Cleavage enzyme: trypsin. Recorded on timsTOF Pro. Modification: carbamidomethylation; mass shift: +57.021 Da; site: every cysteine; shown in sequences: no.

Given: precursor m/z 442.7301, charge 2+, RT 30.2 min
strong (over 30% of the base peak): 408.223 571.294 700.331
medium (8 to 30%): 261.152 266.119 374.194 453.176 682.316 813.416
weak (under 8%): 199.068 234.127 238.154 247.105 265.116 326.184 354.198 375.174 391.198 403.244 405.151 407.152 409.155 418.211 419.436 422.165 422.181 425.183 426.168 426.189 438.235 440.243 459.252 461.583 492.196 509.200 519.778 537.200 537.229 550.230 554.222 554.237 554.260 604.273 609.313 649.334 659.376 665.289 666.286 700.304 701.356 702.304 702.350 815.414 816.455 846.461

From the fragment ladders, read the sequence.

Precursor m/z 442.7301 at 2+ works out to 883.446 Da neutral mass.

The y ions, taken from the C-terminus, build up from water plus a proton (19.018):
y2 261.152: +242.134 = perhaps E + L/I, or K + N (order unknown)
y3 408.223: +147.071 = F
y4 571.294: +163.071 = Y
y5 700.331: +129.037 = E
y6 813.416: +113.085 = L/I
The whole peptide (MH+) lies 71.04 above the last y ion, matching A

Combined: ALEYF[242.134]. These steps give only the mass of each gap. I and L are not distinguished.

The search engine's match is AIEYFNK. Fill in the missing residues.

NK accounts for the 242.134 gap (calc. 242.138).
Calculated mass 883.444 Da; observed 883.446 Da.

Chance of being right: 0.99
Fragment ions: 261.152 [y(2)]; 408.223 [y(3)]; 571.294 [y(4)]; 700.331 [y(5)]; 813.416 [y(6)]; 391.198 [y(3)-NH3]; 554.260 [y(4)-NH3]; 682.316 [y(5)-H2O]; 425.183 [internal YFN]; 554.222 [internal EYFN]